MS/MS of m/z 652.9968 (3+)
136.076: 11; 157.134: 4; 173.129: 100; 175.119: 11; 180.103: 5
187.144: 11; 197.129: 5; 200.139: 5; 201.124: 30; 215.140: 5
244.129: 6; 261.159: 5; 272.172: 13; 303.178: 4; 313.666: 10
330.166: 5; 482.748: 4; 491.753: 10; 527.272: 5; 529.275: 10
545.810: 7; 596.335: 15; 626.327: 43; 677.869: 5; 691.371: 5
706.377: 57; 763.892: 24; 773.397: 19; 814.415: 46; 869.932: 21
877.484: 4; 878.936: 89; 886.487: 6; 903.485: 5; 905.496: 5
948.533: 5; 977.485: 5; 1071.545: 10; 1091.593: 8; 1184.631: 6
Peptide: TVETDGYTAVQVAFGSRR (prob. 0.90)
Theoretical neutral mass: 1955.9701 Da
Matched intensity: 66%
Precursor neutral mass: 1955.969 Da
Order not shown by the fragments: T1-V2, A9-R17
Ions assigned: 136.076 imm(Y), 173.129 a2, 175.119 y1, 201.124 b2, 330.166 b3, 545.810 y10(2+), 596.335 y11(2+), 677.869 y12(2+), 706.377 y13(2+), 763.892 y14(2+), 814.415 y15(2+), 869.932 y16-18(2+), 878.936 y16(2+), 903.485 y8-17
Likely also present: QLRDTLGESALFPPEQR (3+), giving 303.178 y2, 529.275 y4, 626.327 y5, 773.397 y6, 1071.545 b10, 1184.631 b11

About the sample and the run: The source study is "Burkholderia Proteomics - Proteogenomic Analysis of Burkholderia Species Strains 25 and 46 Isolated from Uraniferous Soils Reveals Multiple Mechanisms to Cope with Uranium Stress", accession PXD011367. Organism of origin: Burkholderia sp. H5.7(2011). Conditions of this sample: strain: SRS-46; genome: SAMN08567954; material: cells; treatment: uranyl nitrate; dose: 1000 µM uranium; time: 1 day; medium: 4 M medium with 0.04% yeast extract. Proteolysis was carried out with trypsin. The instrument used was Q Exactive.